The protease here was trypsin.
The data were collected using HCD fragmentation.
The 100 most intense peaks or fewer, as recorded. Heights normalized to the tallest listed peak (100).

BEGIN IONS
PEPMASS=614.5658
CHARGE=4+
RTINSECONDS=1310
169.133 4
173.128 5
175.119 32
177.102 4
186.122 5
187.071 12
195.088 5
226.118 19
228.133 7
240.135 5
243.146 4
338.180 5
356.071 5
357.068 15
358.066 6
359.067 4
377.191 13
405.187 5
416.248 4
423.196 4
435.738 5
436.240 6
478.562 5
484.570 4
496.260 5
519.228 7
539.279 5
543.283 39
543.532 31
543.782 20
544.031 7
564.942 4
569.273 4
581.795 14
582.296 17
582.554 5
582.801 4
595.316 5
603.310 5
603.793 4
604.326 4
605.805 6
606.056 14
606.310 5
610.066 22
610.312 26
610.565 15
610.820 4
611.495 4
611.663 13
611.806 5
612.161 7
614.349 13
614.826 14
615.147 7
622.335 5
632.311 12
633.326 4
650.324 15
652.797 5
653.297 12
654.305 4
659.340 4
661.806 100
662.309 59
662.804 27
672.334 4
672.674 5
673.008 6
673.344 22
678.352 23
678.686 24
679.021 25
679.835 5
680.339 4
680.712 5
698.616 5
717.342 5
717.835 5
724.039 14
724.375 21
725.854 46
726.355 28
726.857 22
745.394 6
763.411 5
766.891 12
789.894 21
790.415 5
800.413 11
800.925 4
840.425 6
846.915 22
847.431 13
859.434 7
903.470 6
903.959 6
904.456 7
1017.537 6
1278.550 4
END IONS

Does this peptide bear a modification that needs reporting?
Yes - carbamidomethylation on C12.

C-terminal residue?
The residue is arginine (R).

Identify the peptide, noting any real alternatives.
EGVHGGLINKKC(+57.02)YEMASHLRR - near certain

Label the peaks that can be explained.
ion	m/z
y1+	175.12
b2+	187.07
internal HG	195.09
internal IN	228.13
internal NK	243.15
internal SHL	338.18
b4-H2O+	405.19
b4+	423.20
y7++	435.74
b6-H2O+	519.23
y18++++	543.28
y18++++ 13C	543.53
y18++++ 13C2	543.78
y18++++ 13C3	544.03
y13+++	564.94
y9++	581.80
y9++ 13C	582.30
y9++ 13C2	582.80
precursor-H2O++++	610.07
precursor-NH3++++	610.31
precursor-NH3++++ 13C	610.57
precursor-NH3++++ 13C2	610.82
b7-H2O+	632.31
b7+	650.32
y10-H2O++	652.80
y10-NH3++	653.30
y16+++	659.34
y10++	661.81
y10++ 13C	662.31
y10++ 13C2	662.80
y17+++	678.35
y17+++ 13C	678.69
y17+++ 13C2	679.02
y11-NH3++	717.34
y18+++	724.04
y18+++ 13C	724.38
y11++	725.85
y11++ 13C	726.36
y11++ 13C2	726.86
b8-H2O+	745.39
b8+	763.41
y12++	789.89
y13++	846.92
b9-H2O+	859.43
y14++	903.47